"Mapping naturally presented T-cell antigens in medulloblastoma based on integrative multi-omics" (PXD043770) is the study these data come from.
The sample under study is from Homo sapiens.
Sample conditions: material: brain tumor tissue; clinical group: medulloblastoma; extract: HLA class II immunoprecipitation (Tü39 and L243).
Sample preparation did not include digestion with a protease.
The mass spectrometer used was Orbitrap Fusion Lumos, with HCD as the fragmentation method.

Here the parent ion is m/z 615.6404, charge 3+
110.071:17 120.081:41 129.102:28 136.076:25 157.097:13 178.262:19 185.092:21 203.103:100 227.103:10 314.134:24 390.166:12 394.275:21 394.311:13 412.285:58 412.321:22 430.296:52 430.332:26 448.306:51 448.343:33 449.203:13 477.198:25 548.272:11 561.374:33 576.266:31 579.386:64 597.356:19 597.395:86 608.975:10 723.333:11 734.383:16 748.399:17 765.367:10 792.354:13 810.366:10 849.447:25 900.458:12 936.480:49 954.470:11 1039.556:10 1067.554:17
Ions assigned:
203.103	y_2
748.399	y_6
849.447	y_7
936.480	y_8
185.092	b_2
314.134	b_3
477.198	b_4
576.266	b_5
723.333	b_6
810.366	b_7
765.367	b_13 2+
792.354	b_7-H2O
157.097	a_2
449.203	a_4
548.272	a_5
390.166	PEY internal
120.081	immonium F
136.076	immonium Y
Top candidate: SPEYVFSVSTFRELPS
Reliability: 0.99
Error: +0.1 ppm | Cleavages seen: 11 of 15 | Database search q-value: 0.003 | From protein: Collagen alpha-3(VI) chain (COL6A3, P12111) | Position in protein: 1384-1399 | Taxon: Homo sapiens | Measured neutral mass: 1843.899 Da | Order not fixed by the main ion series: S1-P2, F11-E13, P15-S16